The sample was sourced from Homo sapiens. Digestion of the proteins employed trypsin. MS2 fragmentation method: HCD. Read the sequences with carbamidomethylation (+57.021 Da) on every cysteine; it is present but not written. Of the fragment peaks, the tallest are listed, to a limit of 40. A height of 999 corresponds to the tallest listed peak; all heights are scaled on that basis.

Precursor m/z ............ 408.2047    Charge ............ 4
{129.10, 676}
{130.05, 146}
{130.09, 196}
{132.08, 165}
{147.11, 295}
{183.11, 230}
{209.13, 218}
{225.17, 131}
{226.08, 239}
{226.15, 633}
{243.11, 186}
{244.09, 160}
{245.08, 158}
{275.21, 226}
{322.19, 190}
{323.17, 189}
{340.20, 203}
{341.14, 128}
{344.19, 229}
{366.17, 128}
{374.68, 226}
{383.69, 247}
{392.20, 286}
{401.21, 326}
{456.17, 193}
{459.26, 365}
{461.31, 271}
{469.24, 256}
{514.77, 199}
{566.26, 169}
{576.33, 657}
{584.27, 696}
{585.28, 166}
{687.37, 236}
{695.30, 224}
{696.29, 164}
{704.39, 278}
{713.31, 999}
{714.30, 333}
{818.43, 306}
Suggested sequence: KPNEDEVNQDSVKK, confident
Theoretical neutral mass: 1628.8006 Da
Precursor mass error: -6.7 ppm
Taxon: Homo sapiens
Measured neutral mass: 1628.790 Da
Order taken from the database: K1-P2, S11-V12
Labelled peaks:
mz,ion
129.10,y1-H2O
130.09,y1-NH3
147.11,y1
209.13,b2-NH3
226.08,int(NE-H2O)
226.15,b2
243.11,int(NQ)
244.09,int(NE)
245.08,int(ED)
275.21,y2
322.19,b3-H2O
323.17,b3-NH3
340.20,b3
341.14,int(PNE)
344.19,y6-NH3^2+
401.21,y7-NH3^2+
456.17,int(PNED)
459.26,y8^2+
461.31,y4
469.24,b4
514.77,y9-H2O^2+
566.26,b5-H2O
576.33,y5
584.27,b5
687.37,y6-NH3
695.30,b6-H2O
696.29,b6-NH3
704.39,y6
713.31,b6
818.43,y7